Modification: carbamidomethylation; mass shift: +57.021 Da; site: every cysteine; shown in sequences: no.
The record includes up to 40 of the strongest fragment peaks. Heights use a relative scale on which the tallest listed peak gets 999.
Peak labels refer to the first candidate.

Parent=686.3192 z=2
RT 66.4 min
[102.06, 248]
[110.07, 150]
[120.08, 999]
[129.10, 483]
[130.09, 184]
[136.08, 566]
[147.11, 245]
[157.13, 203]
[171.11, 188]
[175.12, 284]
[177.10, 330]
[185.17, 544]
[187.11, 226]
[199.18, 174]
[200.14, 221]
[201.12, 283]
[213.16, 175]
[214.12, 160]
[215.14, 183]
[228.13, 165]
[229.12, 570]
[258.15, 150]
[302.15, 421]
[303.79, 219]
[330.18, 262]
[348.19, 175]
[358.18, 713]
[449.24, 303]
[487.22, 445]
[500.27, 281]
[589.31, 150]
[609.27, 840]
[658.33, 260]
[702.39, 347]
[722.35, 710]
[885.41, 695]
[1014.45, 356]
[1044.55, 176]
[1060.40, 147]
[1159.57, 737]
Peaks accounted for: 147.11 = y1 +K, 348.19 = y3 +NS, 449.24 = y4 +T, 609.27 = y5 +C, 722.35 = y6 +L, 885.41 = y7 +Y, 1014.45 = y8 +E, 358.18 = b3 +[-17.0265]-QFV, 487.22 = b4 +E, 129.10 = y1-H2O, 130.09 = y1-NH3, 330.18 = a3, 201.12 = internal VE-CO, 229.12 = internal VE, 102.06 = E immonium, 120.08 = F immonium, 136.08 = Y immonium
Interpretation: [-17.0265]-QFVEYLCTNSK (very strong, 99%)
Modified residues: cyclisation to pyroglutamate on the N-terminus; Theoretical neutral mass: 1370.6177 Da; Mass error: +4.5 ppm; Intensity explained: 58%; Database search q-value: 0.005; From protein: EGF and laminin G domain-containing protein-like (LOC116295432, A0A6P8HRT5); Precursor neutral mass: 1370.624 Da

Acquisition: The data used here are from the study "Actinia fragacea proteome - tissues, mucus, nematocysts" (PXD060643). Species: Actinia fragacea. Sample details: extract: SDT buffer protein extract, trypsin digest. Proteins were digested with trypsin. MS2 spectra: HCD, acquired on Q Exactive HF.